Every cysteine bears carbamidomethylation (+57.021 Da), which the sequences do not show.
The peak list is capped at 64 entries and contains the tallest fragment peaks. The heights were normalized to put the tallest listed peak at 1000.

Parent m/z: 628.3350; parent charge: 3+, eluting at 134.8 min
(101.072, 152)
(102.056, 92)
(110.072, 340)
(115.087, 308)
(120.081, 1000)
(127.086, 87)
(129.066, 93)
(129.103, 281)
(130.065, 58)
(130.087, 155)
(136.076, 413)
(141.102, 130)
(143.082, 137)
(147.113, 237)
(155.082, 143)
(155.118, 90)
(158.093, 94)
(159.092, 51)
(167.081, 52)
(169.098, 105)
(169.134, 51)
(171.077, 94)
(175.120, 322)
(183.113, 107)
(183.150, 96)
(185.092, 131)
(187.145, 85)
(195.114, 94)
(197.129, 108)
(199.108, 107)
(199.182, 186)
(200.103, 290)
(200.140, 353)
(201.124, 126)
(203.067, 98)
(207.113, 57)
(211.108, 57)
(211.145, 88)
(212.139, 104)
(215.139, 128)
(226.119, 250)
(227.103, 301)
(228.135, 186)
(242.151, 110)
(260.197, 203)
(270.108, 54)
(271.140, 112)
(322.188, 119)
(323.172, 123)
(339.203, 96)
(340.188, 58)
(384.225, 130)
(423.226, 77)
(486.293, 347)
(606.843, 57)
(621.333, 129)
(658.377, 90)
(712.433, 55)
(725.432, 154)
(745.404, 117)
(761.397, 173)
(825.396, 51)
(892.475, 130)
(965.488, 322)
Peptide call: AAGALLN(+0.98)GPPQFSTAPEIK
Posterior probability: 0.90
Not ruled out: AAGALLNGPPQ(+0.98)FSTAPEIK (confidence 0.05)
The peaks do not settle the modification site.
Formula: C85H135N21O27; Error: -0.2 ppm; Protein match: CCR4-NOT transcription complex subunit 3 (CNOT3, O75175); Organism: Homo sapiens; Stretches of unproven order: L6-Q11, T14-A15, P16-E17
Annotation, taking the likeliest candidate:
mz,ion
101.072,imm(Q)
102.056,imm(E)
115.087,a(2)
120.081,imm(F)
129.103,y(1)-H2O
130.087,y(1)-NH3
143.082,b(2)
147.113,y(1)
200.103,b(3)
242.151,int(GAL)
260.197,y(2)
270.108,int(N(+0.98)GP)
271.140,b(4)
323.172,int(PPQ)
340.188,int(PEI)
384.225,b(5)
486.293,y(4)
658.377,y(6)
745.404,y(7)
892.475,y(8)

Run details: The sample was obtained from Homo sapiens. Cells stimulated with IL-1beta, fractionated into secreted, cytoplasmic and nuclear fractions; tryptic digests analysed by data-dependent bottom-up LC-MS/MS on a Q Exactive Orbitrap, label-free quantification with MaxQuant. Recorded for this sample: strain: HUVEC (primary human umbilical vein endothelial cells); material: endothelial cells; treatment: interleukin 1-beta; extract: nuclear protein fraction; method: label-free DDA, Q Exactive. The digestion used trypsin. Spectra were acquired by HCD fragmentation.